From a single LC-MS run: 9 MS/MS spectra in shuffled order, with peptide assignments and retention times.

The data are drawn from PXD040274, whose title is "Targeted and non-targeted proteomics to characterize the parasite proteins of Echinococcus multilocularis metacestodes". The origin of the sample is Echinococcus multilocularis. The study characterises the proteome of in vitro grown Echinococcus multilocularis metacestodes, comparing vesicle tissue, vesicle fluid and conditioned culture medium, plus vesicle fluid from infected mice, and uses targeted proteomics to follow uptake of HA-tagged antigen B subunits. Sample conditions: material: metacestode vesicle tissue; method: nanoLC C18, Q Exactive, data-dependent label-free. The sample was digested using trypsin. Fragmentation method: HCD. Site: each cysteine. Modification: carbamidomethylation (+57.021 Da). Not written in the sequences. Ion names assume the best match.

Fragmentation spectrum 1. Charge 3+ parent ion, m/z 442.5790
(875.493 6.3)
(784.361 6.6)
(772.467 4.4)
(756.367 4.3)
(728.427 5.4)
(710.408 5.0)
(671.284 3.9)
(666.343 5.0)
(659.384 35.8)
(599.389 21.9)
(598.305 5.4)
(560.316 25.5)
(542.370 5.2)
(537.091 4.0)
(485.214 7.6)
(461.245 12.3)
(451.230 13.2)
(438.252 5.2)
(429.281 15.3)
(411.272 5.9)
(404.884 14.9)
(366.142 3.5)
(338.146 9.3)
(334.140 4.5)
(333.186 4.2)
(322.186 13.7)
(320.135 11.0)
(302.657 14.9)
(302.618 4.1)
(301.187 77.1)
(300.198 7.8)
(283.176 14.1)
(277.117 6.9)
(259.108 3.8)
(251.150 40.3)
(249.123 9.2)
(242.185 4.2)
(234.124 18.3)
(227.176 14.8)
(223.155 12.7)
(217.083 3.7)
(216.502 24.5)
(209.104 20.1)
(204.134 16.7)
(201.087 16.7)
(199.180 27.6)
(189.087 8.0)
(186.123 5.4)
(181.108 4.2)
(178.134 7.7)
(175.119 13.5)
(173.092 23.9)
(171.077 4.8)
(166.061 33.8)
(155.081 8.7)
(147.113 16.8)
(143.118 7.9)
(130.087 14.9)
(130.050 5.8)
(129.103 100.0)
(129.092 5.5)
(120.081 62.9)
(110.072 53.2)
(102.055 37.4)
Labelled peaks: 147.113 y1, 204.134 y2, 301.187 y3, 429.281 y4, 542.370 y5, 599.389 y6, 300.198 y6^2+, 728.427 y7, 875.493 y8, 438.252 y8^2+, 404.884 y11^3+, 251.150 b2, 322.186 b3, 451.230 b4, 784.361 b7, 129.103 y1-H2O, 130.087 y1-NH3, 186.123 y2-H2O, 283.176 y3-H2O, 411.272 y4-H2O, 223.155 a2, 756.367 a7, 155.081 PG internal, 173.092 AE-CO internal, 181.108 HA-CO internal, 201.087 AE internal, 209.104 HA internal, 242.185 LK internal, 249.123 EF-CO internal, 259.108 EF-H2O internal, 277.117 EF internal, 320.135 HAE-H2O internal, 334.140 FEG internal, 338.146 HAE internal, 485.214 HAEF internal, 102.055 E immonium, 110.072 H immonium, 120.081 F immonium
Proposed peptide: IHAEFEGLKPGK (very strong)
tR = 21.1 min

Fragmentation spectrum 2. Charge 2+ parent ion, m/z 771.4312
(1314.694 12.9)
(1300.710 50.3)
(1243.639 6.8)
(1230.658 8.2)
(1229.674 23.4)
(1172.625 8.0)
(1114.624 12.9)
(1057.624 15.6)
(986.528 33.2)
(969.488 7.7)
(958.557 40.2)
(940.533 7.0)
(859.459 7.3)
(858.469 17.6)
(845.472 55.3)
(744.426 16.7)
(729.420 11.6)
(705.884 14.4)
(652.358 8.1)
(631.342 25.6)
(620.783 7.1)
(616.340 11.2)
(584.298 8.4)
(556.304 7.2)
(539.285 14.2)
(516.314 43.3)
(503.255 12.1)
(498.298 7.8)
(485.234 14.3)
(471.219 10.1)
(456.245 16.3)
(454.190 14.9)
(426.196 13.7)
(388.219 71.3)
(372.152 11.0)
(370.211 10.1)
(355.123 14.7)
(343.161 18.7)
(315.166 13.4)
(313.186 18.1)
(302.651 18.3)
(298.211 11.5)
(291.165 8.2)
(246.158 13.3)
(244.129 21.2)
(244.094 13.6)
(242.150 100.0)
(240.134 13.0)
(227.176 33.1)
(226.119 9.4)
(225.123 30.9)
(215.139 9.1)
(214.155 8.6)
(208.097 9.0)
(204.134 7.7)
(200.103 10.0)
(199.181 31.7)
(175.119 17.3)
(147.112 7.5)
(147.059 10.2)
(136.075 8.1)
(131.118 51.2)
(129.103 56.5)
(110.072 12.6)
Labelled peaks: 147.112 y1, 204.134 y2, 291.165 y3, 388.219 y4, 516.314 y5, 631.342 y6, 744.426 y7, 845.472 y8, 958.557 y9, 1057.624 y10, 1229.674 y12, 1300.710 y13, 242.150 b2, 313.186 b3, 370.211 b4, 485.234 b5, 584.298 b6, 129.103 y1-H2O, 498.298 y5-H2O, 705.884 y14-H2O^2+, 225.123 b2-NH3, 214.155 a2, 200.103 QA internal, 215.139 IT internal, 244.094 AGD internal, 244.129 DK internal, 343.161 AGDV internal, 372.152 QAGD internal
Proposed peptide: IQAGDVITIDKPSGK (very strong)
tR = 25.3 min

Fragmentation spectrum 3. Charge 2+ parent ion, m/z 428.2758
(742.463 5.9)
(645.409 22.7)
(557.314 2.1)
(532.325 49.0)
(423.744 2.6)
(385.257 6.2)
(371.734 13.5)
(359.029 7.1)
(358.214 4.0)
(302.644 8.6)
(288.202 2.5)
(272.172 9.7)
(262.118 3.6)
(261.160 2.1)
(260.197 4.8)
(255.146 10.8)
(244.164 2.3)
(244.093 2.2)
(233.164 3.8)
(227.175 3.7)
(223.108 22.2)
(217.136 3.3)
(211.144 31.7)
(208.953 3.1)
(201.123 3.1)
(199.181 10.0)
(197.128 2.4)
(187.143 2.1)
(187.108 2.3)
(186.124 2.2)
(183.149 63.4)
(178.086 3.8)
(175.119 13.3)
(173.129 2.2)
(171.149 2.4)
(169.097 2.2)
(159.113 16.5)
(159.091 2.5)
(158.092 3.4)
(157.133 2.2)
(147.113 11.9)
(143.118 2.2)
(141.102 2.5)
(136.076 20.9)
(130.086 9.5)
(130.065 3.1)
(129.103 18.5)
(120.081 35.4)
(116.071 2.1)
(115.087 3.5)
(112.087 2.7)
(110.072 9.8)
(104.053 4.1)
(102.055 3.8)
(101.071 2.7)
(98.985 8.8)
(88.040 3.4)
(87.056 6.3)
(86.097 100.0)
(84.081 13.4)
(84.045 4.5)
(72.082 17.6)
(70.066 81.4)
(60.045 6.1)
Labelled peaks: 175.119 y1, 272.172 y2, 385.257 y3, 532.325 y4, 645.409 y5, 742.463 y6, 371.734 y6^2+, 211.144 b2, 158.092 y1-NH3, 255.146 y2-NH3, 183.149 a2, 233.164 IF-CO internal, 261.160 IF internal, 358.214 PIF internal, 70.066 P immonium, 86.097 L/I immonium, 112.087 R-NH3 immonium, 120.081 F immonium
Proposed peptide: LPIFLPR (very strong)
tR = 35.6 min

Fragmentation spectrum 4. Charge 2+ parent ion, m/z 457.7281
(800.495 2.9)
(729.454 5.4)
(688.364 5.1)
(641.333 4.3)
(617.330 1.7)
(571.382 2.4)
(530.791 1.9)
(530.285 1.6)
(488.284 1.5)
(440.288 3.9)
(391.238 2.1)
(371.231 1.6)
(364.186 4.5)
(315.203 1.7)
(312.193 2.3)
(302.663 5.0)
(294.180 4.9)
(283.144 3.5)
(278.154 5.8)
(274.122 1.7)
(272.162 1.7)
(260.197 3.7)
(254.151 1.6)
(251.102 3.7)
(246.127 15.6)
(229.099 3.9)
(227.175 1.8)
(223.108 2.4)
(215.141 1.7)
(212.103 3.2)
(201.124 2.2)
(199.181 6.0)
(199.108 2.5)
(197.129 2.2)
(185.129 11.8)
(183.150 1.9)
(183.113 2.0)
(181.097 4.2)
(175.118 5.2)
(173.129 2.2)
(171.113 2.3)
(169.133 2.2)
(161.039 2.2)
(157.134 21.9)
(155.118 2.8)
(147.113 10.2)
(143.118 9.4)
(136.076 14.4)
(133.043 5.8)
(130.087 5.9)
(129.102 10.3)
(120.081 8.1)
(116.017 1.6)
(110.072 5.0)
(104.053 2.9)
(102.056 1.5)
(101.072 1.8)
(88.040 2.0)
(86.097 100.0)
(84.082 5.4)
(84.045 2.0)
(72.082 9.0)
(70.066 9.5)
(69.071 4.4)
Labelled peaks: 147.113 y1, 278.154 y2, 391.238 y3, 641.333 y5, 274.122 b2, 129.102 y1-H2O, 130.087 y1-NH3, 133.043 a1, 246.127 a2, 173.129 LS-CO internal, 183.113 LS-H2O internal, 201.124 LS internal, 223.108 SY-CO internal, 251.102 SY internal, 364.186 LSY internal, 84.082 K-NH3 immonium, 86.097 L/I immonium, 104.053 M immonium, 136.076 Y immonium
Proposed peptide: CLSYLMK (very strong)
tR = 25.9 min

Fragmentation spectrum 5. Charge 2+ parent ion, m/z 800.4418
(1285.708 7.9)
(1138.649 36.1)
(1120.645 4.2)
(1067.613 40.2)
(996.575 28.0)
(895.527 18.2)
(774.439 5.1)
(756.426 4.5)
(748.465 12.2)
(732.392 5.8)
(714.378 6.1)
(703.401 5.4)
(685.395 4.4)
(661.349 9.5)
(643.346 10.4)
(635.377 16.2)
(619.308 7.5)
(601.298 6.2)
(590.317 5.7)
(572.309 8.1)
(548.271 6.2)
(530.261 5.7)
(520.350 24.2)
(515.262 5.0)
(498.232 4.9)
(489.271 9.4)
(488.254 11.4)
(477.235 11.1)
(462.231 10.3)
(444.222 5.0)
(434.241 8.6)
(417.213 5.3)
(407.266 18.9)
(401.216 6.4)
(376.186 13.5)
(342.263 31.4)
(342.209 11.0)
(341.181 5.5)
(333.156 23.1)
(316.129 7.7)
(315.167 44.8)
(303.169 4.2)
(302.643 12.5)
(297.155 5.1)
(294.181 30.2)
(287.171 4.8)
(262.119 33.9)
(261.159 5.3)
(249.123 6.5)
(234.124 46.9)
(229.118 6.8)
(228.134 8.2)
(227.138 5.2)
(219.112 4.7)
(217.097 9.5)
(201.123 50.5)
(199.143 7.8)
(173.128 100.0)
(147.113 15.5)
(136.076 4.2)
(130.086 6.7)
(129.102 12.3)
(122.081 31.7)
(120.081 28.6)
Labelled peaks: 147.113 y1, 294.181 y2, 407.266 y3, 520.350 y4, 635.377 y5, 748.465 y6, 895.527 y7, 996.575 y8, 1067.613 y9, 1138.649 y10, 1285.708 y11, 201.123 b2, 315.167 b3, 462.231 b4, 129.102 y1-H2O, 130.086 y1-NH3, 1120.645 y10-H2O, 297.155 b3-H2O, 444.222 b4-H2O, 515.262 b5-H2O, 173.128 a2, 287.171 a3, 434.241 a4, 219.112 FA internal, 228.134 LN internal, 229.118 LD internal, 234.124 NF-CO internal, 249.123 TF internal, 261.159 FL internal, 262.119 NF internal, 333.156 NFA internal, 376.186 FLD internal, 477.235 TFLD internal, 489.271 FLDL internal, 120.081 F immonium
Proposed peptide: SLNFAATFLDLLFK (very strong)
tR = 52.5 min

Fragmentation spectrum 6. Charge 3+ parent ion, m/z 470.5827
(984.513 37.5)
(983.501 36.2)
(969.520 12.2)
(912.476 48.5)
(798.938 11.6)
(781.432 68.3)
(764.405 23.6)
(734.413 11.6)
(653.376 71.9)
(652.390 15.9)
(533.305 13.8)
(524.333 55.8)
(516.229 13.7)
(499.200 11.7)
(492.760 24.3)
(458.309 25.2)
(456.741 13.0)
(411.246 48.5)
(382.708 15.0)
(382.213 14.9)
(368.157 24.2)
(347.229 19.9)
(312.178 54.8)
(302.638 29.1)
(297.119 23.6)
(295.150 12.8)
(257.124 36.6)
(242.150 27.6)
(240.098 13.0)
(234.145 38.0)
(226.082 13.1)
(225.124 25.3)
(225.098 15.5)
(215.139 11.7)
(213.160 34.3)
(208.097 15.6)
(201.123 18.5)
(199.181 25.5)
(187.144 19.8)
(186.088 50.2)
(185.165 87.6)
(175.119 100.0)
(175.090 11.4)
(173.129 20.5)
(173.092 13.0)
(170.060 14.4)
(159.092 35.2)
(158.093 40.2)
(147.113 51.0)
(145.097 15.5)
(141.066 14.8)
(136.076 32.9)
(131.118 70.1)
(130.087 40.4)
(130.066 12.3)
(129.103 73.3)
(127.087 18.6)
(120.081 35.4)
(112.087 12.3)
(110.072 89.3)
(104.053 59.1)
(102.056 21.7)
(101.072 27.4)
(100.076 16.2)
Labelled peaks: 175.119 y1, 312.178 y2, 411.246 y3, 524.333 y4, 653.376 y5, 781.432 y6, 912.476 y7, 456.741 y7^2+, 983.501 y8, 242.150 b2, 158.093 y1-NH3, 295.150 y2-NH3, 764.405 y6-NH3, 382.213 y6-H2O^2+, 382.708 y6-NH3^2+, 225.124 b2-NH3, 185.165 LV-CO internal, 186.088 NA internal, 213.160 LV internal, 257.124 NAA internal, 101.072 Q immonium, 102.056 E immonium, 104.053 M immonium, 110.072 H immonium, 112.087 R-NH3 immonium, 984.513 y8 isotope
Proposed peptide: LQNAAMQELVHR (very strong)
tR = 25.2 min

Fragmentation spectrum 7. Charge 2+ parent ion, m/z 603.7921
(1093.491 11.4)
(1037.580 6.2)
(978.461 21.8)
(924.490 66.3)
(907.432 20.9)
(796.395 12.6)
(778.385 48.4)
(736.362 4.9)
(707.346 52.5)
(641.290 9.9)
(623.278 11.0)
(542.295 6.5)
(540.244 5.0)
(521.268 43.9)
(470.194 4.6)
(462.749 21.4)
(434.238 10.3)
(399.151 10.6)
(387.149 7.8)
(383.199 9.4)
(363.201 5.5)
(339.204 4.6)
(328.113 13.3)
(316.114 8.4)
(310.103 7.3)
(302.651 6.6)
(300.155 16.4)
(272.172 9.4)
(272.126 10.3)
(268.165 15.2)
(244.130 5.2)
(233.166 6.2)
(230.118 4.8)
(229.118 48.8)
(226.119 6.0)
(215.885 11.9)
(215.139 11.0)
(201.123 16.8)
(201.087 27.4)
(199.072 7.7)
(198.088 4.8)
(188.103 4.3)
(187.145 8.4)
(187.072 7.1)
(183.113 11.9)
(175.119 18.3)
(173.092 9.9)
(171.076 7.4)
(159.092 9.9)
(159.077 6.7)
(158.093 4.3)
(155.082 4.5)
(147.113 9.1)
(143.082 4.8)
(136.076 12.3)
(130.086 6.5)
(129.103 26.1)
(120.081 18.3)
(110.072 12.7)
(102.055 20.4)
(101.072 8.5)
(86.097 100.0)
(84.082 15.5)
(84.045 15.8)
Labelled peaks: 175.119 y1, 363.201 y3, 434.238 y4, 521.268 y5, 707.346 y6, 778.385 y7, 907.432 y8, 978.461 y9, 1093.491 y10, 229.118 b2, 300.155 b3, 158.093 y1-NH3, 201.123 a2, 155.082 AT-H2O internal, 159.077 SA internal, 173.092 AT internal, 187.072 DA internal, 201.087 AE internal, 272.126 AEA internal, 316.114 DAE internal, 387.149 DAEA internal, 84.045 E-H2O immonium, 86.097 L/I immonium, 102.055 E immonium, 159.092 W immonium
Proposed peptide: LDAEAWSATSR (very strong)
tR = 24.4 min

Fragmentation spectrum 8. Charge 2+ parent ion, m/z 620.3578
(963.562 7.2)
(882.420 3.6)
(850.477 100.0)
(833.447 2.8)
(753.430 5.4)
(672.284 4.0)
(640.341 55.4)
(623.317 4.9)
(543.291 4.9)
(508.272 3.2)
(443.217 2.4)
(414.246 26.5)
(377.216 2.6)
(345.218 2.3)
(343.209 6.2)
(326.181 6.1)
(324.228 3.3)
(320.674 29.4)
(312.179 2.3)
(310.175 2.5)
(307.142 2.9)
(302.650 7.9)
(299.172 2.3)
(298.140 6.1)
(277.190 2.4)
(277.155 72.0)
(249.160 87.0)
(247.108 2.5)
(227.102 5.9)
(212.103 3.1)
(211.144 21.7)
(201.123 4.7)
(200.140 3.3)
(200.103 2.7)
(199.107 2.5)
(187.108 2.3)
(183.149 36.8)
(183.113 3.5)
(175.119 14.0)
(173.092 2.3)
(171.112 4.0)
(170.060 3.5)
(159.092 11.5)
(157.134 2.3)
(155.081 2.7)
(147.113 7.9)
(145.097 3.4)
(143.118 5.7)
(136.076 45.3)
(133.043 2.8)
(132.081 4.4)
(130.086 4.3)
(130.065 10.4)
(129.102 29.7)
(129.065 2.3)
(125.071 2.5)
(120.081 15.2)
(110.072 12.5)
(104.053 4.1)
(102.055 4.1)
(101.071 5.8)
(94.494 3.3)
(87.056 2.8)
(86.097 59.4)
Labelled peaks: 175.119 y1, 343.209 y3, 414.246 y4, 543.291 y5, 640.341 y6, 320.674 y6^2+, 753.430 y7, 377.216 y7^2+, 850.477 y8, 963.562 y9, 277.155 b2, 326.181 y3-NH3, 623.317 y6-NH3, 833.447 y8-NH3, 249.160 a2, 183.149 IP-CO internal, 199.107 PE-CO internal, 211.144 IP internal, 227.102 PE internal, 298.140 PEA internal, 324.228 IPL internal, 86.097 L/I immonium, 102.055 E immonium, 136.076 Y immonium
Proposed peptide: IYIPLPEAPAR (very strong)
tR = 35.5 min

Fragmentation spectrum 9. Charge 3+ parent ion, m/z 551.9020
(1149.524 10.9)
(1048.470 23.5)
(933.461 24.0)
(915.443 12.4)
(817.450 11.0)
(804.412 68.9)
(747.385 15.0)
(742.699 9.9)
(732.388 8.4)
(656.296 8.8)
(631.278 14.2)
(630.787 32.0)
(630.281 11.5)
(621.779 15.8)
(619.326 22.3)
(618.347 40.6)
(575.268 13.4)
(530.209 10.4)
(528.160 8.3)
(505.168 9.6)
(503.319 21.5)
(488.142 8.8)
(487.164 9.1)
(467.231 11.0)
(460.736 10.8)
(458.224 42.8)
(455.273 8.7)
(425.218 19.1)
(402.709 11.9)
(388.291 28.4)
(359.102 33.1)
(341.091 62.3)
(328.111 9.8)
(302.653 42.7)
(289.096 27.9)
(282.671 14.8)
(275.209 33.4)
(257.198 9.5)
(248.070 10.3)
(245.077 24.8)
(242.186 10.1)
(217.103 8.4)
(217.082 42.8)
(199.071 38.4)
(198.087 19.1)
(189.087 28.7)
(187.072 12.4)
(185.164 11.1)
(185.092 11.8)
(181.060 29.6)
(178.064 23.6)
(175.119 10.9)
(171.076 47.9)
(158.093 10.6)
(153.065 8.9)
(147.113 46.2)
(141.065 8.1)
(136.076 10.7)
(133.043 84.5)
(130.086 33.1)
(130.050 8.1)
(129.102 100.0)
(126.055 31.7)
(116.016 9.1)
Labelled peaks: 147.113 y1, 275.209 y2, 388.291 y3, 503.319 y4, 618.347 y5, 747.385 y6, 804.412 y7, 402.709 y7^2+, 933.461 y8, 467.231 y8^2+, 1048.470 y9, 1149.524 y10, 575.268 y10^2+, 217.082 b2, 505.168 b4, 129.102 y1-H2O, 130.086 y1-NH3, 257.198 y2-H2O, 915.443 y8-H2O, 458.224 y8-H2O^2+, 630.787 y11-NH3^2+, 199.071 b2-H2O, 359.102 b3-H2O, 487.164 b4-H2O, 488.142 b4-NH3, 189.087 a2, 187.072 EG internal, 242.186 LK internal, 245.077 DE internal, 248.070 SC internal, 289.096 CQ internal, 133.043 C(cam) immonium
Proposed peptide: ESCQTDEGEDDLKK (very strong)
tR = 14.8 min